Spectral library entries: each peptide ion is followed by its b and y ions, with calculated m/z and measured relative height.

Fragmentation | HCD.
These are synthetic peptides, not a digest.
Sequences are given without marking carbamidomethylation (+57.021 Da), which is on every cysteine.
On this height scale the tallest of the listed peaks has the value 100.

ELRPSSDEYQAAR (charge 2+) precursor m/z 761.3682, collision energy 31
175.119|22 "y1"; 243.134|5 "b2"
246.156|3 "y2"; 317.193|3 "y3"
399.235|25 "b3"; 445.252|2 "y4"
457.714|2 "b8²⁺"; 539.246|4 "b9²⁺"
562.254|14 "y10²⁺"; 603.275|2 "b10²⁺"
608.315|13 "y5"; 638.794|2 "b11²⁺"
640.305|5 "y11²⁺"; 696.847|100 "y12²⁺"
737.358|36 "y6"; 785.379|28 "b7"
852.385|4 "y7"; 914.421|13 "b8"
939.417|5 "y8"; 1026.449|3 "y9"
1077.485|7 "b9"; 1123.501|51 "y10"
1205.543|5 "b10"; 1276.580|3 "b11"
1347.618|9 "b12"

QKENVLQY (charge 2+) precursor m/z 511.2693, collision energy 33
182.081|100 "y1"; 257.161|5 "b2"
300.161|5 "b5²⁺"; 310.140|18 "y2"
356.703|6 "b6²⁺"; 386.203|6 "b3"
500.246|6 "b4"; 599.315|24 "b5"
712.399|18 "b6"; 840.457|3 "b7"
893.473|5 "y7"

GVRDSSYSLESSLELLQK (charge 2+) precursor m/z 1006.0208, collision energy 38
147.113|56 "y1"; 275.171|46 "y2"
388.255|31 "y3"; 428.225|24 "b4"
483.238|15 "b9²⁺"; 501.340|11 "y4"
547.759|32 "b10²⁺"; 602.289|13 "b6"
765.353|28 "b7"; 852.385|66 "b8"
965.469|65 "b9"; 1094.511|62 "b10"
1181.543|13 "b11"; 1268.575|38 "b12"
1510.702|100 "b14"; 1623.786|20 "b15"